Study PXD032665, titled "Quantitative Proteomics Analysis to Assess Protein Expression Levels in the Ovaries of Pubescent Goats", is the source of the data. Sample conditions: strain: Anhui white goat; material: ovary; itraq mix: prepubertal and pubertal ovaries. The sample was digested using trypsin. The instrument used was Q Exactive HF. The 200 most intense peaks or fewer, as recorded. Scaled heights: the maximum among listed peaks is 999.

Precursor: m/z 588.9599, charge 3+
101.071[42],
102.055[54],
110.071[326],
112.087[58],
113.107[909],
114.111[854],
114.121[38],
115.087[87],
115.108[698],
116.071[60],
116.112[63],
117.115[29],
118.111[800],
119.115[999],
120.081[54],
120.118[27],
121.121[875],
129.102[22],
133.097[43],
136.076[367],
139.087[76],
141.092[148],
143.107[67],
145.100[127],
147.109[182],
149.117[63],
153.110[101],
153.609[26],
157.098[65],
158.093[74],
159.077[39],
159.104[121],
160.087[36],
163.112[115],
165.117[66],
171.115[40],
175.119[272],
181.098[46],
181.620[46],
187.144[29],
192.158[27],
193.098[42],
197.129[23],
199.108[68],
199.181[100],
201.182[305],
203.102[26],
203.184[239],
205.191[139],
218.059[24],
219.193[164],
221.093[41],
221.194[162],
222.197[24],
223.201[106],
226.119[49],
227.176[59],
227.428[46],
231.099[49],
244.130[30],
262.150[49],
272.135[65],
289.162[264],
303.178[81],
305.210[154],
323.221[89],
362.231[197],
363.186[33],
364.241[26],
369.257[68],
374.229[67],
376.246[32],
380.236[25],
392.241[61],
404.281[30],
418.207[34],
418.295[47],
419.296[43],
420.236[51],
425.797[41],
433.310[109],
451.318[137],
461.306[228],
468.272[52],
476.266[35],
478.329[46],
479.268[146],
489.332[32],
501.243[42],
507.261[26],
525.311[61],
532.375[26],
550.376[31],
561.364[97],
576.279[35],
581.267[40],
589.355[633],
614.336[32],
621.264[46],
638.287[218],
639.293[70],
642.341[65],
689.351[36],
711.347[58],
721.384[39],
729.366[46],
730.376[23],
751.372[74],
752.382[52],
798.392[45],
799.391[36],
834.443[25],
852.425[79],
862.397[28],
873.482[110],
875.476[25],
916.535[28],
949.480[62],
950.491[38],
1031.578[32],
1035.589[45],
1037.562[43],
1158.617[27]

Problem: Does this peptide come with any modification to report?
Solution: Reportable modification: yes; an iTRAQ 8-plex tag on the N-terminus.

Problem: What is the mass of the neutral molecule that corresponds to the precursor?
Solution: 1763.858 Da, obtained as 3 × (m/z − 1.00728).

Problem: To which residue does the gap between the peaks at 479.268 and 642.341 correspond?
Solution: The gap amounts to 163.073; the matching residue is tyrosine (Y) at residue mass 163.063.

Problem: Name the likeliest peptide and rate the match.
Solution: (+304.21)-SSYSSPTIGYENR [high, 99%]

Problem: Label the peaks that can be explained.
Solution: 175.119 y1, 289.162 y2, 418.207 y3, 581.267 y4, 638.287 y5, 751.372 y6, 852.425 y7, 949.480 y8, 392.241 b1, 479.268 b2, 642.341 b3, 729.366 b4, 158.093 y1-NH3, 272.135 y2-NH3, 621.264 y5-NH3, 798.392 b5-H2O, 614.336 a3, 102.055 E immonium, 112.087 R-NH3 immonium, 136.076 Y immonium, 305.210 tag ion, 113.107 tag reporter, 114.111 tag reporter, 114.121 tag reporter, 115.108 tag reporter, 116.112 tag reporter, 117.115 tag reporter, 118.111 tag reporter, 119.115 tag reporter, 120.118 tag reporter, 121.121 tag reporter, 639.293 y5 13C, 799.391 b5-H2O 13C, 950.491 y8 13C

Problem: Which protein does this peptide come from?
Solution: Galectin-3-binding protein (A0A8C2R4B8), residues 477 to 489 (not unique: other genes encoding it, 5).

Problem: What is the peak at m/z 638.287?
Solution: The signal at m/z 638.287 is annotated y5: the last 5 residues (GYENR), charge 1+.

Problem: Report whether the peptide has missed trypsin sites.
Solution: No.